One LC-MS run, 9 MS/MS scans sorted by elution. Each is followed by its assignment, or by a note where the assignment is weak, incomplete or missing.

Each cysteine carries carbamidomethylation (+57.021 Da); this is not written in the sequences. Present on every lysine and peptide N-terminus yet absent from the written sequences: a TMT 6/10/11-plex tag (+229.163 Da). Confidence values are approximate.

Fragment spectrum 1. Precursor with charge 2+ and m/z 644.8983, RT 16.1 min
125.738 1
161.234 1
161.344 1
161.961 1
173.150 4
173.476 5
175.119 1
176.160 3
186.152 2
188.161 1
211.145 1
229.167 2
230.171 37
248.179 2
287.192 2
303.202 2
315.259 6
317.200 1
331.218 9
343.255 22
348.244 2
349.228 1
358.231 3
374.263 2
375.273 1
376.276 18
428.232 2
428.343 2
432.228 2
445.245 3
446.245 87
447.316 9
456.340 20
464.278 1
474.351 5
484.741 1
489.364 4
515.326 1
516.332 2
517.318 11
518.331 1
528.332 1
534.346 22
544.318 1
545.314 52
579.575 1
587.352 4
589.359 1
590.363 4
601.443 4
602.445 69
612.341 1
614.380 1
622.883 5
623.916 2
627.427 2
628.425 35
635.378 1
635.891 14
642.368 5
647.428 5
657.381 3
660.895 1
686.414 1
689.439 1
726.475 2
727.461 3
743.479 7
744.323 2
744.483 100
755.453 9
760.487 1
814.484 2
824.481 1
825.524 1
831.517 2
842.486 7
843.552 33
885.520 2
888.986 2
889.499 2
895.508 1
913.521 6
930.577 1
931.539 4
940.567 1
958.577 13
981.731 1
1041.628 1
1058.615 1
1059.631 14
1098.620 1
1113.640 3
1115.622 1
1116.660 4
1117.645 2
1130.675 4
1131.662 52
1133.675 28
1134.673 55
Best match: TDVPISAK, 0.99
Assignments:
  211.145 int. PI
  230.171 intact tag
  331.218 b1
  376.276 y1
  428.232 b2-H2O
  446.245 b2
  447.316 y2
  516.332 y3-H2O
  517.318 a3
  534.346 y3
  545.314 b3
  635.891 precursor-H2O²⁺
  642.368 b4
  647.428 y4
  726.475 y5-H2O
  727.461 y5-NH3
  744.483 y5
  755.453 b5
  814.484 a6
  824.481 b6-H2O
  842.486 b6
  843.552 y6
  895.508 b7-H2O
  913.521 b7
  940.567 y7-H2O
  958.577 y7

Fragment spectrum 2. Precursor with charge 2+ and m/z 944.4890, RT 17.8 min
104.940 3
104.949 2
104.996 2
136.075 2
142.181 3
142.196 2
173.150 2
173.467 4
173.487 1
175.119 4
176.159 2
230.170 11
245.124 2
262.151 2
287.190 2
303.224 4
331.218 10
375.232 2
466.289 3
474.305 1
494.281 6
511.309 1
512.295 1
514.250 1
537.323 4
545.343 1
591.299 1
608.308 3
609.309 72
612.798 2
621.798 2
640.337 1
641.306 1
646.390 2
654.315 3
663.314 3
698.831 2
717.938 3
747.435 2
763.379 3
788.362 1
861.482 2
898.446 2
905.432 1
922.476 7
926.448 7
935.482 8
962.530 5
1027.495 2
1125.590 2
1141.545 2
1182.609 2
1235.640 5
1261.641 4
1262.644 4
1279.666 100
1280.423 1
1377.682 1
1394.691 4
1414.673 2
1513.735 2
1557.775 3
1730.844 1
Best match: TYDPGYTNTTAVISR, 0.99
Assignments:
  136.075 imm(Y)
  175.119 y1
  230.170 intact tag
  245.124 y2-NH3
  262.151 y2
  303.224 a1
  331.218 b1
  375.232 y3
  466.289 a2
  474.305 y4
  494.281 b2
  545.343 y5
  591.299 b3-H2O
  609.309 b3
  640.337 y12²⁺
  646.390 y6
  747.435 y7
  763.379 b5
  861.482 y8
  898.446 a6
  926.448 b6
  935.482 precursor-H2O²⁺
  962.530 y9
  1027.495 b7
  1125.590 y10
  1141.545 b8
  1182.609 y11
  1262.644 y12-NH3
  1279.666 y12
  1394.691 y13
  1414.673 b11
  1513.735 b12

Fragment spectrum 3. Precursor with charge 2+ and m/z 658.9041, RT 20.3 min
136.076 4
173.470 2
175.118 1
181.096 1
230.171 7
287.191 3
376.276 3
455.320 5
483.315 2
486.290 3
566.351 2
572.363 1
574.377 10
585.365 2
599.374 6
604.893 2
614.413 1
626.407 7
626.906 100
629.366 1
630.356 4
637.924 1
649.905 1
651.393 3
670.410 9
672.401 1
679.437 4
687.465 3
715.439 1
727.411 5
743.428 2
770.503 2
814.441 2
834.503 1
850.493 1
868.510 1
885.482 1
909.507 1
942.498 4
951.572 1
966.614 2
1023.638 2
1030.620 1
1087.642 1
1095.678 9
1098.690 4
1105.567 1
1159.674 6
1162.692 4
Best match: GPVM[Oxidation]LPTK, 0.90
Assignments:
  230.171 intact tag
  287.191 b1
  376.276 y1
  455.320 a3
  483.315 b3
  566.351 b4-CH4SO
  574.377 y3
  626.906 precursor-CH4SO²⁺
  630.356 b4
  649.905 precursor-H2O²⁺
  679.437 b5-CH4SO
  687.465 y4
  715.439 a5
  743.428 b5
  770.503 y5-CH4SO
  834.503 y5
  1030.620 y7

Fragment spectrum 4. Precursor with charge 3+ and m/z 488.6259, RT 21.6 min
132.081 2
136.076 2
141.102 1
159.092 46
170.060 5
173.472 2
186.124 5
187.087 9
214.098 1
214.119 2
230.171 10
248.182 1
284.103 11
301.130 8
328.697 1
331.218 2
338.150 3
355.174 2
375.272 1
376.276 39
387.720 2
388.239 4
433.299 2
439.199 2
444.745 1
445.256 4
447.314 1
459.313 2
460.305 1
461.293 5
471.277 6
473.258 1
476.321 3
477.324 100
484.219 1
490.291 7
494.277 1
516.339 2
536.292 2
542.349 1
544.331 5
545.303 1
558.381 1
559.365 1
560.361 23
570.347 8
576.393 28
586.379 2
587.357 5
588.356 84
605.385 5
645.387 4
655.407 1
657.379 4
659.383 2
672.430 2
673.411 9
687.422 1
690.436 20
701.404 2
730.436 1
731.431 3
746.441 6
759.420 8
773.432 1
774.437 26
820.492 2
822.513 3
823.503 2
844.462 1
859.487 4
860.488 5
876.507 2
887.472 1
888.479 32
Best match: TGTVWNVTK, 0.99
Assignments:
  159.092 imm(W)
  186.124 int. NV-CO
  214.119 int. NV
  230.171 intact tag
  301.130 int. WN
  331.218 b1
  376.276 y1
  388.239 b2
  459.313 y2-H2O
  461.293 a3
  471.277 b3-H2O
  477.324 y2
  558.381 y3-H2O
  559.365 y3-NH3
  560.361 a4
  570.347 b4-H2O
  576.393 y3
  588.356 b4
  672.430 y4-H2O
  673.411 y4-NH3
  690.436 y4
  746.441 a5
  774.437 b5
  859.487 y5-NH3
  860.488 a6
  888.479 b6

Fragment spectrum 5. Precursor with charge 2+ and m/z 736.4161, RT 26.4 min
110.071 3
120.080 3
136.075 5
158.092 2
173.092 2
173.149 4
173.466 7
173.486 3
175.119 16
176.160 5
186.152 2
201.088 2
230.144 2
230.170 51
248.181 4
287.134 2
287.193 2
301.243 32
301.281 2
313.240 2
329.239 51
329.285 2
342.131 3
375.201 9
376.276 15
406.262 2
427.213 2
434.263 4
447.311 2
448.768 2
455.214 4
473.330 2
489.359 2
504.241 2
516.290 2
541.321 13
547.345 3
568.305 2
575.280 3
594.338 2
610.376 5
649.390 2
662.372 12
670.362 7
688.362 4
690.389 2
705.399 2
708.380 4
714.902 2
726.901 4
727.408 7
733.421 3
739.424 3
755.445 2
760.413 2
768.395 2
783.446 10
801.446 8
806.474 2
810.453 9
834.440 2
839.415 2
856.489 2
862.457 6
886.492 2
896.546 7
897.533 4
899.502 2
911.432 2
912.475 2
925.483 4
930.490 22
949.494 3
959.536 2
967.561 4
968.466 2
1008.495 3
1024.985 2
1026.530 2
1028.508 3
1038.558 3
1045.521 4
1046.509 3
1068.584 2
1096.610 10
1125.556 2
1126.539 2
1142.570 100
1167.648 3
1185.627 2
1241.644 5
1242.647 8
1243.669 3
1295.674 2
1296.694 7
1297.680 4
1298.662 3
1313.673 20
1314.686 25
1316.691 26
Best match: GFIDAESFK, 0.90
Assignments:
  120.080 imm(F)
  230.170 intact tag
  287.193 b1
  376.276 y1
  406.262 a2
  434.263 b2
  547.345 b3
  610.376 y3
  662.372 b4
  727.408 precursor-H2O²⁺
  733.421 b5
  739.424 y4
  810.453 y5
  862.457 b6
  925.483 y6
  949.494 b7
  1038.558 y7
  1167.648 y8-H2O
  1185.627 y8
Likely co-fragmented peptide: VPDELLAEAER, charge 2, m/z 735.90; its peaks: y1 175.119, y3 375.201, y4 504.241, b3 541.321, y5 575.280, b4 670.362, y6 688.362, b5 783.446, y7 801.446, y8 930.490, y9 1045.521, b8 1096.610, y10 1142.570, b10 1296.694

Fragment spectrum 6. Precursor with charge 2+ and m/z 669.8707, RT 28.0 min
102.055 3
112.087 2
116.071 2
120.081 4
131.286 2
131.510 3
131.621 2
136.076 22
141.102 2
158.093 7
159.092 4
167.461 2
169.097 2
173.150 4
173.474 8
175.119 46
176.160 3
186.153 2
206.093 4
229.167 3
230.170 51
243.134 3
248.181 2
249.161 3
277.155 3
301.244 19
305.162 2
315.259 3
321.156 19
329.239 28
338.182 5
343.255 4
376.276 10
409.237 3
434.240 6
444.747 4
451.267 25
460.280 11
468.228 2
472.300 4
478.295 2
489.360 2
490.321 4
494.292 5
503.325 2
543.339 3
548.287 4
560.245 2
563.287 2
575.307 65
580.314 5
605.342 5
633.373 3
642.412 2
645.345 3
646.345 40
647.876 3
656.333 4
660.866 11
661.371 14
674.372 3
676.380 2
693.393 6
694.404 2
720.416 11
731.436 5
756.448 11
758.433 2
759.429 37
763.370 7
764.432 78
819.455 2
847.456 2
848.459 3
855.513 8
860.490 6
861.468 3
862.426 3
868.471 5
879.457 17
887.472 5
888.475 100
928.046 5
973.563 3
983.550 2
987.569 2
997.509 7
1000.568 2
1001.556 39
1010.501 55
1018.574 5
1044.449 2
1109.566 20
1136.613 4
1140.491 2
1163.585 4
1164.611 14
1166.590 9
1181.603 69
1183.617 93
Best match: VMDAIELYR, 0.99
Assignments:
  102.055 imm(E)
  112.087 imm(R-NH3)
  136.076 imm(Y)
  158.093 y1-NH3
  175.119 y1
  230.170 intact tag
  243.134 int. IE
  249.161 int. LY-CO
  277.155 int. LY
  301.244 a1
  321.156 y2-NH3
  329.239 b1
  338.182 y2
  434.240 y3-NH3
  451.267 y3
  460.280 b2
  563.287 y4-NH3
  575.307 b3
  580.314 y4
  646.345 b4
  660.866 precursor-H2O²⁺
  661.371 precursor-H2O²⁺ iso1
  693.393 y5
  731.436 a5
  759.429 b5
  764.432 y6
  862.426 y7-NH3
  879.457 y7
  888.475 b6
  973.563 a7
  983.550 b7-H2O
  1001.556 b7
  1010.501 y8
  1164.611 b8

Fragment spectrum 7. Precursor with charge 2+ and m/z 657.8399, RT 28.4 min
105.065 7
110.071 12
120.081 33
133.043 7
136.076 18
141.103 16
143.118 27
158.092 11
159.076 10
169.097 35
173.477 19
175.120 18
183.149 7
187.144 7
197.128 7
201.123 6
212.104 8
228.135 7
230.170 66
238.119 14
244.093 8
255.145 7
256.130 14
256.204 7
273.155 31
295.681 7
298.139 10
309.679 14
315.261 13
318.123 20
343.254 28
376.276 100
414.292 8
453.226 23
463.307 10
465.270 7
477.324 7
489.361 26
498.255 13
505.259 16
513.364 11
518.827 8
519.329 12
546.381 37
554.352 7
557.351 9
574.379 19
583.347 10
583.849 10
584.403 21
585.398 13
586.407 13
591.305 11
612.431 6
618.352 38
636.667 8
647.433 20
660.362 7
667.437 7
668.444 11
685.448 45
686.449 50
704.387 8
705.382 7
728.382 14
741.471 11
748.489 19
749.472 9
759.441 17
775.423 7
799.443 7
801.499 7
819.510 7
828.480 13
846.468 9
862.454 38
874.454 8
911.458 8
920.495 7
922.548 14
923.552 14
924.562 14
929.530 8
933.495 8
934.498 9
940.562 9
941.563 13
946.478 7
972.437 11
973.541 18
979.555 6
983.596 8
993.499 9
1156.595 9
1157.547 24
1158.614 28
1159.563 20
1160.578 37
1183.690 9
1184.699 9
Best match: LFQEDMFR, 0.80
Assignments:
  120.081 imm(F)
  158.092 y1-NH3
  175.120 y1
  230.170 intact tag
  315.261 a1
  343.254 b1
  453.226 y3
  862.454 b5
  972.437 y7
  993.499 b6
Likely co-fragmented peptide: LVDLALETGR, charge 2, m/z 658.39; its peaks: b3 557.351, b5 741.471, y7 759.441, y9 973.541, b7 983.596

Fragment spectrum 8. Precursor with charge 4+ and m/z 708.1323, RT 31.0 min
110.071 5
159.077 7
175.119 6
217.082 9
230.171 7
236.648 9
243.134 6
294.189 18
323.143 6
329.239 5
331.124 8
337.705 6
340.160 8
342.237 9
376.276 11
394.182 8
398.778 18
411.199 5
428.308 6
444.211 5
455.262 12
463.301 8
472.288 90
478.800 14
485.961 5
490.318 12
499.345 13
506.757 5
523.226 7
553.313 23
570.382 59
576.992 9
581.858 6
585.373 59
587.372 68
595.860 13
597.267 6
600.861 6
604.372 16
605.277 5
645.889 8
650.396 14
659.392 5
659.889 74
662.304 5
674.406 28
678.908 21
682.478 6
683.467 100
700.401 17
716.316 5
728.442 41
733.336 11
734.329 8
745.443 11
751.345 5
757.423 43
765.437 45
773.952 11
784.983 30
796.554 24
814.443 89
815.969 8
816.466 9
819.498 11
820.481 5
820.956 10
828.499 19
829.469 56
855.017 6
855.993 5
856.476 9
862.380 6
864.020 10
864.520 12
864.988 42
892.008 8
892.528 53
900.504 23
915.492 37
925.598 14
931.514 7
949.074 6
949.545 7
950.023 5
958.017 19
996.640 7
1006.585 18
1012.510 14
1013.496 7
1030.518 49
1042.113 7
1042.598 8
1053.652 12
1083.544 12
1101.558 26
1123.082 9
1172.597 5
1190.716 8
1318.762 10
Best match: VVAALLEAGHQPNQAADTGGDIPLSR, 0.99
Assignments:
  110.071 imm(H)
  159.077 int. TG
  175.119 y1
  217.082 int. DT
  230.171 intact tag
  236.648 y4²⁺
  243.134 int. LE
  329.239 b1
  331.124 int. DTGG
  340.160 int. QPN
  394.182 int. AGHQ
  411.199 int. PNQA
  428.308 b2
  455.262 y4-NH3
  472.288 y4
  499.345 b3
  506.757 y10-H2O²⁺
  570.382 b4
  585.373 y5
  595.860 b10²⁺
  597.267 int. PNQAAD
  659.889 b11²⁺
  683.467 b5
  700.401 y6
  757.423 y7
  765.437 b13²⁺
  796.554 b6
  814.443 y8
  820.956 b14-NH3²⁺
  829.469 b14²⁺
  856.476 b15-NH3²⁺
  864.988 b15²⁺
  900.504 b16²⁺
  915.492 y9
  925.598 b7
  958.017 b17²⁺
  996.640 b8
  1012.510 y10-H2O
  1013.496 y10-NH3
  1030.518 y10
  1053.652 b9
  1083.544 y11-H2O
  1101.558 y11
  1123.082 b21²⁺
  1172.597 y12
  1190.716 b10
  1318.762 b11

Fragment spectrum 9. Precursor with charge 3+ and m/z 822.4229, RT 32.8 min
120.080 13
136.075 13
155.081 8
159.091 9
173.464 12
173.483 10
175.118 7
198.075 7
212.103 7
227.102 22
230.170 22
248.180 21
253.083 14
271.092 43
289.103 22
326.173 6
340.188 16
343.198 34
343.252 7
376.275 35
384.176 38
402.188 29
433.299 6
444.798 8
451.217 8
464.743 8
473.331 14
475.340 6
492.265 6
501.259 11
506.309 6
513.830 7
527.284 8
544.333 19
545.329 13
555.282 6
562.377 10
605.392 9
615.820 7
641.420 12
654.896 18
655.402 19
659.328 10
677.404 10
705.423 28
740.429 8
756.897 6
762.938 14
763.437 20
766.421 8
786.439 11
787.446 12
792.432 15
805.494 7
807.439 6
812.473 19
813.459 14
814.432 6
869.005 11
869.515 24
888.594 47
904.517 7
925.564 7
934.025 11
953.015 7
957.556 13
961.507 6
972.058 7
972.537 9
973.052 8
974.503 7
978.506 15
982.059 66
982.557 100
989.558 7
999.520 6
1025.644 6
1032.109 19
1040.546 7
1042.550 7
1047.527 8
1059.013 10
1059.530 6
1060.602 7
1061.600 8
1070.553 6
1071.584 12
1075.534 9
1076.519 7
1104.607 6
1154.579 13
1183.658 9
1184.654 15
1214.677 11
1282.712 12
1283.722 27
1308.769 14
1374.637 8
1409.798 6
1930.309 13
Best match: IYSFNEGNYGLWDDSVK, 0.90
Assignments:
  120.080 imm(F)
  136.075 imm(Y)
  159.091 imm(W)
  230.170 intact tag
  343.252 b1
  376.275 y1
  475.340 y2
  506.309 b2
  562.377 y3
  677.404 y4
  740.429 b4
  792.432 y5
  978.506 y6
  1154.579 b8
  1374.637 b10

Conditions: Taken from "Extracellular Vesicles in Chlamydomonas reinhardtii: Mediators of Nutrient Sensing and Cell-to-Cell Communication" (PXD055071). Sample source (organism): Chlamydomonas reinhardtii. Recorded for this sample: material: extracellular vesicles from culture medium. Enzyme: trypsin. Measured on Orbitrap Fusion (HCD).